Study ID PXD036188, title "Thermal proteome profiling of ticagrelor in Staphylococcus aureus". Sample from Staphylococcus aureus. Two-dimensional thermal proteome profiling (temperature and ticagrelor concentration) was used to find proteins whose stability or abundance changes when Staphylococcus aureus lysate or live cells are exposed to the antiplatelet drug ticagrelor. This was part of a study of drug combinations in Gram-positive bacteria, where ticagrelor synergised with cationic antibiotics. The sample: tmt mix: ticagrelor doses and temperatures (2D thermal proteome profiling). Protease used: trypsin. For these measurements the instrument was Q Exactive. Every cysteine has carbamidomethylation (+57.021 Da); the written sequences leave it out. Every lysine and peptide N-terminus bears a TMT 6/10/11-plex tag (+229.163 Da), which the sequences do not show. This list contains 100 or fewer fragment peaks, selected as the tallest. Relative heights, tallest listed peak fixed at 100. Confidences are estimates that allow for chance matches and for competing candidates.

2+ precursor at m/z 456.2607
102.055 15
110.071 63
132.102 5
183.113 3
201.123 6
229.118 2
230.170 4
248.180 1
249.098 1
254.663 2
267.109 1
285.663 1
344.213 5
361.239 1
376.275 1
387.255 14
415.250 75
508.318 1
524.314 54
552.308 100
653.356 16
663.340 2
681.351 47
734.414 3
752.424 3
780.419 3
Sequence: GGAHEVI
Posterior probability: 0.95
Could also be: none found
Molecular formula: C37[13C]4H67N10[15N]O12
Precursor mass error: -0.7 ppm
Backbone bonds with an ion: 5 of 6
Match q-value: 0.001
Taxon: Staphylococcus aureus
Identified fragments: 552.308 b4; 415.250 b3; 110.071 Imm-H; 524.314 a4; 681.351 b5; 653.356 a5; 102.055 Imm-E; 387.255 a3; 201.123 internal EV-28; 344.213 b2; 132.102 y1; 230.170 intact tag; 752.424 a6; 780.419 b6; 663.340 b5-18; 229.118 internal EV; 267.109 internal HE; 249.098 internal HE-18